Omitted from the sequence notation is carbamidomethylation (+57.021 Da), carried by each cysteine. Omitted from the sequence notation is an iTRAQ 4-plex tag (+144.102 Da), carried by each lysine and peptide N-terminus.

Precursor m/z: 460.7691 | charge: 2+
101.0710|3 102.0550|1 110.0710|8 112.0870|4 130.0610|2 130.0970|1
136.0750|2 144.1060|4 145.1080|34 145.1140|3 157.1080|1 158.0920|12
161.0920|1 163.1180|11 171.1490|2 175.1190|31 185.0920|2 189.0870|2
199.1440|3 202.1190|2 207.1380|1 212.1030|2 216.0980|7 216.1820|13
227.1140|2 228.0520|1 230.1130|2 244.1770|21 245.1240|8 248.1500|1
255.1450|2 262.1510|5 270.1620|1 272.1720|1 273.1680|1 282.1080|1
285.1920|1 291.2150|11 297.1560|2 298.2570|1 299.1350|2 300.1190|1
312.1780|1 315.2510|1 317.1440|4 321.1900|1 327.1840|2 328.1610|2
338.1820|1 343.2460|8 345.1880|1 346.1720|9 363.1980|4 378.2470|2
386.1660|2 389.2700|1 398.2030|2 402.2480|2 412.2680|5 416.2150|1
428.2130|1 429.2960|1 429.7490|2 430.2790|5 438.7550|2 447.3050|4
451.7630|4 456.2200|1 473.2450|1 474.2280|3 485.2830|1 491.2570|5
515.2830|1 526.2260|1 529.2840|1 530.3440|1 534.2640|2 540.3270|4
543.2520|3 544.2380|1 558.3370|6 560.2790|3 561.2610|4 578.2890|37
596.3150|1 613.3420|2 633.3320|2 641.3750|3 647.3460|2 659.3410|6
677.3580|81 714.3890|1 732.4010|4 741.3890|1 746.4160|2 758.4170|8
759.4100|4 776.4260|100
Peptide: VVSQTSR - very high
PTMs: only the fixed ones
Molecular formula: C35[13C]3H69N12[15N]O13
Intensity explained: 60%
Bond coverage: 6 of 6
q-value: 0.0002
Source protein: Signal peptide peptidase-like 2B (Sppl2b, Q3TD49)
Species: Mus musculus
Peak identities:
  101.0710 Q immonium
  112.0870 R-NH3 immonium
  145.1080 tag ion
  157.1080 y(1)-H2O
  158.0920 y(1)-NH3
  161.0920 internal TS-CO
  175.1190 y(1)
  189.0870 internal TS
  202.1190 internal QT-CO
  212.1030 internal QT-H2O
  216.0980 internal SQ
  216.1820 a(1)
  230.1130 internal QT
  244.1770 b(1)
  245.1240 y(2)-NH3
  262.1510 y(2)
  299.1350 internal SQT-H2O
  315.2510 a(2)
  317.1440 internal SQT
  343.2460 b(2)
  345.1880 y(3)-H2O
  346.1720 y(3)-NH3
  363.1980 y(3)
  412.2680 b(3)-H2O
  416.2150 internal VSQT
  430.2790 b(3)
  451.7630 precursor-H2O 2+
  473.2450 y(4)-H2O
  474.2280 y(4)-NH3
  491.2570 y(4)
  530.3440 a(4)
  540.3270 b(4)-H2O
  558.3370 b(4)
  560.2790 y(5)-H2O
  561.2610 y(5)-NH3
  578.2890 y(5)
  641.3750 b(5)-H2O
  659.3410 y(6)-H2O
  677.3580 y(6)
  746.4160 b(6)

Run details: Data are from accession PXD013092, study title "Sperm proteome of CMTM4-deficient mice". Sample source (organism): Mus musculus. The proteins were cleaved with trypsin. These spectra were measured on Q Exactive.